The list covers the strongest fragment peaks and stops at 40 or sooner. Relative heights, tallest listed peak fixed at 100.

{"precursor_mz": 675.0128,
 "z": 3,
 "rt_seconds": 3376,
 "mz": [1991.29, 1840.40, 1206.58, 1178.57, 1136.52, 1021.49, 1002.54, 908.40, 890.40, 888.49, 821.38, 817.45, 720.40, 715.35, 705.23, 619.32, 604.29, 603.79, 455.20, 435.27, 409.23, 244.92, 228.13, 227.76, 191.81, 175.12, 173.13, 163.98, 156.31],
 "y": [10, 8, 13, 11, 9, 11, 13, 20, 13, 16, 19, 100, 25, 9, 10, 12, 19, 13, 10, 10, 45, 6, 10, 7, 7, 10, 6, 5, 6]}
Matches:
  FRDSISDSLNAPGIDLFR (0.99)
Modifications: none | Molecular formula: C89H139N25O29 | Share of listed intensity explained: 75% | Bond coverage: 9 of 17 | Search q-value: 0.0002 | Observed mass: 2022.017 Da
Fragment annotation:
175.12: y1
435.27: y3
720.40: y6
817.45: y7
409.23: y7^2
888.49: y8
1002.54: y9
619.32: b5
821.38: b7
908.40: b8
1021.49: b9
1206.58: b11
603.79: b11^2
890.40: b8-18
1178.57: a11
228.13: int(LN)

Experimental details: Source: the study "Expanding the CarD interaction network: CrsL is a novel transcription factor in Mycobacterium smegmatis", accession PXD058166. The specimen is from Mycolicibacterium smegmatis. Recorded for this sample: material: cells; genotype: CarD-FLAG; treatment: anhydrotetracycline induction; dose: 1 ng/mL anhydrotetracycline; time: exponential phase (6 h); medium: Middlebrook 7H9 with 0.2% glycerol and 0.05% Tween 80; extract: anti-FLAG immunoprecipitation eluate. For digestion, trypsin was used. Tandem mass spectra were obtained on Orbitrap Fusion Lumos by means of HCD fragmentation.